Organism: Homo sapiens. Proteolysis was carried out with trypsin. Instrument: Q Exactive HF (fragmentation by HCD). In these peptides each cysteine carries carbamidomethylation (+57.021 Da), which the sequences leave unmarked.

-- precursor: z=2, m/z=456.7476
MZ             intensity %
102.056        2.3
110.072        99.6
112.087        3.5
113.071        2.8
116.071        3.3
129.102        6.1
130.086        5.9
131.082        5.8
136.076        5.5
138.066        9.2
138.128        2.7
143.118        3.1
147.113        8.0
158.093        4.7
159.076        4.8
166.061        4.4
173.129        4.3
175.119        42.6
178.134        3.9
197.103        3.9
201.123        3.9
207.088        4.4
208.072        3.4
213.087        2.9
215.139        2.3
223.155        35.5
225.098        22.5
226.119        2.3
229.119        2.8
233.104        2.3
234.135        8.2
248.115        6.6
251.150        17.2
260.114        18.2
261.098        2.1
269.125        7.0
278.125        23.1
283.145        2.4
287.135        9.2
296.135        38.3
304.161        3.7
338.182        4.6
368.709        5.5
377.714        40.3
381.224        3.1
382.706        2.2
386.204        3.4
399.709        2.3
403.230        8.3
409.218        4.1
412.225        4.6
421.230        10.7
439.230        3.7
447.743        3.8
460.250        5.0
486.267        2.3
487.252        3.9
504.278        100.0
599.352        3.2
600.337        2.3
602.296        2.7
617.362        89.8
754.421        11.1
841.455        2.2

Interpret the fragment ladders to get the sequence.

For precursor m/z 456.7476 and charge 2+: neutral mass 911.481 Da.

Stepping through the y ions from the C-terminus, beginning from water plus a proton (19.018):
y1 175.119: +156.101 = R
y2 304.161: +129.042 = E
y3 403.230: +99.069 = V
y4 504.278: +101.048 = T
y5 617.362: +113.084 = L/I
y6 754.421: +137.059 = H
y7 841.455: +87.034 = S
From the final y ion to the full peptide (MH+): 71.03 = A

Beginning at a proton (1.007), read the b ions from the N-terminus:
b2 159.076: +158.069 = a gap consistent with A + S, or G + T
b3 296.135: +137.059 = H
b4 409.218: +113.083 = L/I

The peptide comes out as ASHITVER, calculated mass 911.482 Da. The steps do not tell L from I, so the letters chosen there are not shown by the ladders.

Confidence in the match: high, 99%
Annotated peaks: y4 (504.278); imm(H) (110.072); y5 (617.362); y1 (175.119); y6^2+ (377.714); b3 (296.135); internal HI-28 (223.155); b3-18 (278.125); internal SH (225.098); internal HI (251.150); y6 (754.421); y7^2+ (421.230); y2-17 (287.135); y3 (403.230); a2 (131.082); y6-18^2+ (368.709); b2 (159.076); y1-17 (158.093); internal SHI (338.182); y7-18^2+ (412.225); internal SH-18 (207.088); internal TV-28 (173.129); b4 (409.218); internal TV (201.123); y4-17 (487.252); internal SH-28 (197.103); parent-18^2+ (447.743); y2 (304.161); internal SHIT (439.230); imm(R-17) (112.087); y3-17 (386.204); y5-18 (599.352); a4 (381.224); internal VE (229.119); y4-18 (486.267); y5-17 (600.337); imm(E) (102.056); internal IT (215.139); y7 (841.455)